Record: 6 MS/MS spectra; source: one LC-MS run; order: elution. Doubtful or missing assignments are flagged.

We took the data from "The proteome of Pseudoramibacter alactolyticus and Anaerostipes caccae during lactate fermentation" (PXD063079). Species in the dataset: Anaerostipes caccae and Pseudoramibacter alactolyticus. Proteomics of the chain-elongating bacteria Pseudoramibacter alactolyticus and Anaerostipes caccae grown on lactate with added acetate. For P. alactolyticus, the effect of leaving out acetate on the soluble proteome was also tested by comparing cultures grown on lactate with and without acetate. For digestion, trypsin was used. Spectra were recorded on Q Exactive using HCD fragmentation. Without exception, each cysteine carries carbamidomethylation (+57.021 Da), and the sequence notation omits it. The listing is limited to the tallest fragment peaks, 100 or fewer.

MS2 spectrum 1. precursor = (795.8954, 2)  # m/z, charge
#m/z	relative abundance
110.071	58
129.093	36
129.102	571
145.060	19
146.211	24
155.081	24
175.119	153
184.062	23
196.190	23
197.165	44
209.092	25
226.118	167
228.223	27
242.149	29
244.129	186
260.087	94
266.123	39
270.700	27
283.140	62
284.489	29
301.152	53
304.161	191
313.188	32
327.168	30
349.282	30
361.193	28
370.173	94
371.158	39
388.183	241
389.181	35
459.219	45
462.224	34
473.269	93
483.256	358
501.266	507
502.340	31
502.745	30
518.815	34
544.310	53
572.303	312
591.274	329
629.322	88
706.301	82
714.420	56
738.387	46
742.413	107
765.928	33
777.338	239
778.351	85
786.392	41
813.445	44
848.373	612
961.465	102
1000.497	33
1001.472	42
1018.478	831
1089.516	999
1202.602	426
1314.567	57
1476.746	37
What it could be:
1) SGDKLAGIAADSAEER isolated at M+1: 99%
Modifications: none; Theoretical neutral mass: 1588.7693 Da
Peak labels:
1089.52 y11
1018.48 y10
848.37 y8
501.27 b5
1202.60 y12
483.26 b5-H2O
591.27 y5
572.30 b6
388.18 b4
777.34 y7
304.16 y2
244.13 internal DK
175.12 y1
742.41 b8
961.47 y9
260.09 b3
370.17 b4-H2O
473.27 a5
629.32 b7
706.30 y6
544.31 a6
301.15 internal GDK
813.45 b9
786.39 p-H2O++
371.16 b4-NH3
313.19 internal AGIA
242.15 internal LAG
145.06 b2

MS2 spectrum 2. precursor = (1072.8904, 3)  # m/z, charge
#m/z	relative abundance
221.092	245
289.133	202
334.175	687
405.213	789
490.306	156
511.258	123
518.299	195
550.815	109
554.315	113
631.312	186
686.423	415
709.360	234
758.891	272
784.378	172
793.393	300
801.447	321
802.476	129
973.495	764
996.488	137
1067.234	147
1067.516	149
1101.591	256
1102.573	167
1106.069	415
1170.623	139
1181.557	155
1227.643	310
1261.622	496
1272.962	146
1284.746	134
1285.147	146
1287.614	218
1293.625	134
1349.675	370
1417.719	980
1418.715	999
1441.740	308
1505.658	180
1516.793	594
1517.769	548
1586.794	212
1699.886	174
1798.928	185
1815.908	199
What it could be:
1) GYIAIEDNKPDAIN(+0.98)AIVGVCKGDDAVEVIR isolated at M+1: 65%
2) GYIAIEDN(+0.98)KPDAINAIVGVCKGDDAVEVIR isolated at M+1: 20%
Peak labels (best match):
1418.72 y13 isotope
1417.72 y13
405.21 b4
973.50 y9
334.18 b3
1516.79 y14
1261.62 y11
686.42 y6
1349.68 y25++
801.45 y7
1227.64 y23++
1441.74 y27++
758.89 y14++
1101.59 y10
221.09 b2
709.36 y13++
1287.61 b12
1586.79 b15
289.13 internal CK
1815.91 y17
518.30 b5
631.31 y11++
1798.93 b17
1699.89 b16
490.31 a5
1285.15 y24++
1170.62 y22++

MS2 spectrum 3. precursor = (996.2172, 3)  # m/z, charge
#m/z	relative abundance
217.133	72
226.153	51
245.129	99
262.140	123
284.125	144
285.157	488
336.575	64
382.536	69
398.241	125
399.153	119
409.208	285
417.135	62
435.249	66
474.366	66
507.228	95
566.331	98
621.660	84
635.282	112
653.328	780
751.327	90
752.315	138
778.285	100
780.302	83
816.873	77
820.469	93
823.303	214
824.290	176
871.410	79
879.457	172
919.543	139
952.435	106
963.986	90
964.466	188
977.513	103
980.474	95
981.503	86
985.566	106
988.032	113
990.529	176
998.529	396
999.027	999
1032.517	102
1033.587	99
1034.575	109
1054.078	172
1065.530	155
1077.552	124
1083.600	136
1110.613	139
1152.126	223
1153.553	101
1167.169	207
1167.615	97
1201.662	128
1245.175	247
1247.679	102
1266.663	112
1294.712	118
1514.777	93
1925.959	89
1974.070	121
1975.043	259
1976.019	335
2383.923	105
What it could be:
1) VGQIVSVHVIPRPHTEVEQ(+0.98)ILPFFDK isolated at M+1: 90%
Modifications: deamidation on Q19; Theoretical neutral mass: 2984.6124 Da
Peak labels:
653.33 y5
285.16 b3
409.21 y3
1245.18 y21++
1152.13 y19++
1167.17 b21++
990.53 y8-H2O
1054.08 b19++
919.54 b9
1110.61 b20++
1083.60 y18++
1201.66 y20++
398.24 b4
262.14 y2
1294.71 y22++
977.51 y16++
566.33 b6-H2O
507.23 internal PFFD
820.47 b8

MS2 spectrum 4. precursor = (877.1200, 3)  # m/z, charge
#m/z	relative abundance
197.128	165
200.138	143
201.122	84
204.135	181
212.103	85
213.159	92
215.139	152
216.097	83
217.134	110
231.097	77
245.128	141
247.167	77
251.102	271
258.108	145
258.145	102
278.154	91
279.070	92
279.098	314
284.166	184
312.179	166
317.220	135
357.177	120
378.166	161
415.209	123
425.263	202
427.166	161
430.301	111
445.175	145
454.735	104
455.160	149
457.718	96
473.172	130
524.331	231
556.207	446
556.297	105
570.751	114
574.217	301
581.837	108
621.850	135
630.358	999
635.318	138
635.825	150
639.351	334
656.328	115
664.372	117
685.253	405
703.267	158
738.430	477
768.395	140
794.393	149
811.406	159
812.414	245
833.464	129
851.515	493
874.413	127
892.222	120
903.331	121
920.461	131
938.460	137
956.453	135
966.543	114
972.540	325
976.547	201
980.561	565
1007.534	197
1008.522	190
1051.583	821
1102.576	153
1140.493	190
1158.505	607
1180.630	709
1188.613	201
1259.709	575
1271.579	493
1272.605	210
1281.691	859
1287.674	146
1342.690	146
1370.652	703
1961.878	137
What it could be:
1) ALGM(+15.99)HIATPVFDAANEGDIQELLGK isolated at M+3: 70%
2) ALGMH(+15.99)IATPVFDAANEGDIQELLGK isolated at M+3: 10%
Peak labels (best match):
972.54 y9
812.41 b8 isotope
1007.53 b10
204.14 y2
811.41 b8
635.83 b12++ isotope
635.32 b12++
317.22 y3
430.30 y4
454.74 b9++

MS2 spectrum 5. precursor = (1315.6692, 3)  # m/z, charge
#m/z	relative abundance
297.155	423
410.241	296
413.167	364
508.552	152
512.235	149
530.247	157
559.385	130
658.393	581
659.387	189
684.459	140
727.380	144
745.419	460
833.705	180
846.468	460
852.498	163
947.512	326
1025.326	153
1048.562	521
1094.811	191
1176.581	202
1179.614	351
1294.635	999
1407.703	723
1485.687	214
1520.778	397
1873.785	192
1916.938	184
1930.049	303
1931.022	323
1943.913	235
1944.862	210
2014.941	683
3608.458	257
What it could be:
1) DVESVYFGEEAHPGIIEAAPAGALLIDMTTTSPSLSVR isolated at M+1: 90%
Modifications: none; Theoretical neutral mass: 3942.9561 Da
Peak labels:
1294.64 y12
1407.70 y13
2014.94 b19
658.39 y6
1048.56 y10
846.47 y8
745.42 y7
297.16 internal APAG
1520.78 y14
413.17 b4-H2O
1179.61 y11
947.51 y9
1930.05 y19
410.24 internal PAGAL
1943.91 b18
530.25 b5
512.24 b5-H2O

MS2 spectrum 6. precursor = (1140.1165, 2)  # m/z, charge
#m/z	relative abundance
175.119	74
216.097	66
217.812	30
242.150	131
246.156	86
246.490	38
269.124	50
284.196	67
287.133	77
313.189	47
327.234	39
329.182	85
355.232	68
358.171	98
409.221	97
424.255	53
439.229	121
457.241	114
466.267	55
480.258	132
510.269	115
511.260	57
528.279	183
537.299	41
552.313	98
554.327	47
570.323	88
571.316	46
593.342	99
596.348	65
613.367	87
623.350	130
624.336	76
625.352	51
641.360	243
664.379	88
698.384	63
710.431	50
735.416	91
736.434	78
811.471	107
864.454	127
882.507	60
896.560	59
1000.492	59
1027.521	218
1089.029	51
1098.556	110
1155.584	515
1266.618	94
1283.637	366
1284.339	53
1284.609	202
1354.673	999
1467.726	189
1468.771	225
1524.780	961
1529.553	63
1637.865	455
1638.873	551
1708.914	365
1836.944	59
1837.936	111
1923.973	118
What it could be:
1) IGIASQALGIAQGAYEAALAYAR isolated at M+1: 99%
Modifications: none; Theoretical neutral mass: 2277.2117 Da
Peak labels:
1354.67 y13
1524.78 y15
1638.87 y16 isotope
1155.58 y11
1637.87 y16
1283.64 y12
1708.91 y17
641.36 b7
1027.52 y9
480.26 y4
242.15 internal GIA
623.35 b7-H2O
864.45 y8
1923.97 y19
1837.94 y18 isotope
1098.56 y10
811.47 b9
593.34 y5
552.31 b6-H2O
358.17 internal ASQA
409.22 y3
1266.62 y12-NH3
735.42 y7
664.38 y6
570.32 b6
613.37 a7
246.16 y2
329.18 internal GIAS
736.43 b8-H2O
287.13 internal ASQ
624.34 b7-NH3
175.12 y1
355.23 b4
284.20 b3
216.10 internal SQ
1836.94 y18
424.26 b5-H2O
269.12 internal ASQ-H2O
313.19 internal QAL